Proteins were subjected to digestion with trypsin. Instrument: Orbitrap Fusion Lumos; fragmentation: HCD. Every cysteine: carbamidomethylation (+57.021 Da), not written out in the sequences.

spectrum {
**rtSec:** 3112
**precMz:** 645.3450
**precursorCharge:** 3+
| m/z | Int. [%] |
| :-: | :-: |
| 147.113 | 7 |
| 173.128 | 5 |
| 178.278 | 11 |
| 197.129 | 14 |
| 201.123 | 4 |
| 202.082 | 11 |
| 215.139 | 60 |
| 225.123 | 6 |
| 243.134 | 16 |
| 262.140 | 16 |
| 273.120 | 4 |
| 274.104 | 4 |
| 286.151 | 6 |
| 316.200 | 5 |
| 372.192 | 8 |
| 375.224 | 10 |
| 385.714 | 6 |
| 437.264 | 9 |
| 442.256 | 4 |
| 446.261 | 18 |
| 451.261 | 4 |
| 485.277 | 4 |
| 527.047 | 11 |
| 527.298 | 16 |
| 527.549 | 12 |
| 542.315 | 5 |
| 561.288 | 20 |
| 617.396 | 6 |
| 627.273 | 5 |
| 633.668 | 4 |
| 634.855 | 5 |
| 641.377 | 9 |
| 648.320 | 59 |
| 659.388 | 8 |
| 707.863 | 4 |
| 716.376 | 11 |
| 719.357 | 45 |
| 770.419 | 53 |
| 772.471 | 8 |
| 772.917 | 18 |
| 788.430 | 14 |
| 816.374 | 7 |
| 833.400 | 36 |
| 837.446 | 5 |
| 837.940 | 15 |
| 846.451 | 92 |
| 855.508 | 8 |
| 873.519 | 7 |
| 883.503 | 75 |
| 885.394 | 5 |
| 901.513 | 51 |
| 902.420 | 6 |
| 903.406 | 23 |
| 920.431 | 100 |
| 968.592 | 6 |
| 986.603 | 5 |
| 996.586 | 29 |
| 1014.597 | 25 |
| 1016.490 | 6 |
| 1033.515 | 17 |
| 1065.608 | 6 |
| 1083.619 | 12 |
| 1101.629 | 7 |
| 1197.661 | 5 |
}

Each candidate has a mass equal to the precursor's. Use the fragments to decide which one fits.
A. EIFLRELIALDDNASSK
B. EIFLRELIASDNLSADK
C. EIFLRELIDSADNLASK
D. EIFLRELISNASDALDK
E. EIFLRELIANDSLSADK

Answer: D, EIFLRELISNASDALDK. Matched b and y ions by option: 12 for A, 13 for B, 12 for C, 20 for D and 13 for E.

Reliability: 99%
Labelled peaks:
  920.431 y9
  846.451 y15^2
  883.503 b7-18
  215.139 a2
  648.320 y6
  770.419 b6-18
  901.513 b7
  719.357 y7
  833.400 y8
  996.586 b8-18
  1014.597 b8
  903.406 y9-17
  561.288 y5
  446.261 y4
  772.917 y14^2
  1033.515 y10
  262.140 y2
  243.134 b2
  837.940 y15-17^2
  788.430 b6
  1083.619 b9-18
  716.376 y13^2
  202.082 internal SN
  375.224 y3
  641.377 b5-18
  659.388 b5
  372.192 b3-18
  1101.629 b9
  147.113 y1
  873.519 a7
  816.374 y8-17
  385.714 b6-18^2
  1016.490 y10-17
  225.123 b2-18
  902.420 y9-18
  286.151 internal RE
  634.855 b11-18^2
  986.603 a8
  837.446 y15-18^2
  173.128 internal IS-28
  542.315 b9-18^2
  1197.661 b10-18
  442.256 b7-18^2
  201.123 internal IS
  273.120 internal SNA
  451.261 b7^2
  274.104 internal ASD
  707.863 y13-17^2
  485.277 b4-18